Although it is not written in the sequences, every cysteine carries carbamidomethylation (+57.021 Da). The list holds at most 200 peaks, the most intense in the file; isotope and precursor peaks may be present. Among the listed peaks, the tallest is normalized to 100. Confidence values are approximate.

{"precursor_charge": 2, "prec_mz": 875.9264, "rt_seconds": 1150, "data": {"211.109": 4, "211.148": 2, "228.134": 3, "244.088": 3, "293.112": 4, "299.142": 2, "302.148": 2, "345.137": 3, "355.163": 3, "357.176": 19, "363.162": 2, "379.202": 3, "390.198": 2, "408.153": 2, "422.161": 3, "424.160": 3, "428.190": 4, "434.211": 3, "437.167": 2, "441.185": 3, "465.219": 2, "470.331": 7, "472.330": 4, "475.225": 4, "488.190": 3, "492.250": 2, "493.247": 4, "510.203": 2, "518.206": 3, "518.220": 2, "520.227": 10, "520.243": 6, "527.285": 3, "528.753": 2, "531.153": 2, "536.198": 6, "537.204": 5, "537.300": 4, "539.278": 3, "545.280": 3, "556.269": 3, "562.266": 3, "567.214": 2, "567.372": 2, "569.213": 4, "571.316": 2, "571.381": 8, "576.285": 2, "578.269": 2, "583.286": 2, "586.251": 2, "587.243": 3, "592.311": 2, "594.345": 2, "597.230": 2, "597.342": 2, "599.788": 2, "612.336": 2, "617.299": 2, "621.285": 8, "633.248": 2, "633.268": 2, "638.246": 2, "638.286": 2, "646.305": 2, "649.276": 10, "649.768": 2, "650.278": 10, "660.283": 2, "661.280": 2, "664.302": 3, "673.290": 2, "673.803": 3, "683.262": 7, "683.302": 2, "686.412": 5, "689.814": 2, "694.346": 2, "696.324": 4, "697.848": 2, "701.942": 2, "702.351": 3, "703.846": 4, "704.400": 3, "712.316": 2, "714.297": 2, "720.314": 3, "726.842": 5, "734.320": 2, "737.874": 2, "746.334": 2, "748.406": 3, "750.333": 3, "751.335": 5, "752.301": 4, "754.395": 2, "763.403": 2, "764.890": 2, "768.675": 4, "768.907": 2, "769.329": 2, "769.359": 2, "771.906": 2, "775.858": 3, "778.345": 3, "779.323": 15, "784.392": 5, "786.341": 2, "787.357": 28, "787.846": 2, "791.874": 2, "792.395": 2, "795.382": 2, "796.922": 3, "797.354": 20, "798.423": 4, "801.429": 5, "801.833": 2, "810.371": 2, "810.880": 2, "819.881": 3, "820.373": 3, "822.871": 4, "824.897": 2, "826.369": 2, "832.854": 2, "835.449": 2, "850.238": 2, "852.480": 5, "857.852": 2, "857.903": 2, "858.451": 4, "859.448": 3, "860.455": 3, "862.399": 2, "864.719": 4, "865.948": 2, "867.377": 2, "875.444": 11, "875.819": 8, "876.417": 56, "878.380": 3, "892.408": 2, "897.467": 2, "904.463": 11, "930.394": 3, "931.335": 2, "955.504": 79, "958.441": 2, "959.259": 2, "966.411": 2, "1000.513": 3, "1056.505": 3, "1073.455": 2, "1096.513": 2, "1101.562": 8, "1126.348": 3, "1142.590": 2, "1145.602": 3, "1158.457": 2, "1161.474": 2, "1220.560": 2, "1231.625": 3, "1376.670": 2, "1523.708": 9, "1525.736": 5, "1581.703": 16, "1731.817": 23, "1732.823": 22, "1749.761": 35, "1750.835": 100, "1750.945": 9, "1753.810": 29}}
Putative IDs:
#1 LNEYEFPGDDTPIIK (confidence 99%)
Mods: none
Molecular formula: C80H119N17O27
Calculated mass: 1749.8461 Da
Precursor error: -4.5 ppm
Share of listed intensity explained: 22%
Cleavages seen: 10 of 14
Protein match: Elongation factor Tu (tuf, B2UQY9)
Protein's organism: Akkermansia muciniphila
Neutral mass: 1749.838 Da
Termini: one end was not made by the enzyme
Ion assignments:
- y9, 955.504
- b3, 357.176
- b6-NH3, 779.323
- b5, 649.276
- y13, 1523.708
- a5, 621.285
- y5, 571.381
- y4, 470.331
- b4, 520.243
- int. NEYE, 536.198
- y7, 801.429
- y7-NH3, 784.392
- y6, 686.412
- y8, 858.451
- b2-NH3, 211.109
- y8+i, 859.448
- b2, 228.134
- b6-H2O, 778.345
- y8+2i, 860.455
- y11, 1231.625
- y14-NH3²⁺, 810.880
- int. FPG, 302.148
- y14-H2O²⁺, 810.371
- y12²⁺, 697.848
- y12-H2O, 1376.670

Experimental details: Origin (species): Akkermansia muciniphila ATCC BAA-835. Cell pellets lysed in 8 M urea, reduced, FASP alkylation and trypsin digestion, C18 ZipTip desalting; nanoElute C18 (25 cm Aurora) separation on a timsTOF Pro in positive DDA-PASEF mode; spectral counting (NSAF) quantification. Digestion was done with trypsin. MS used: timsTOF Pro.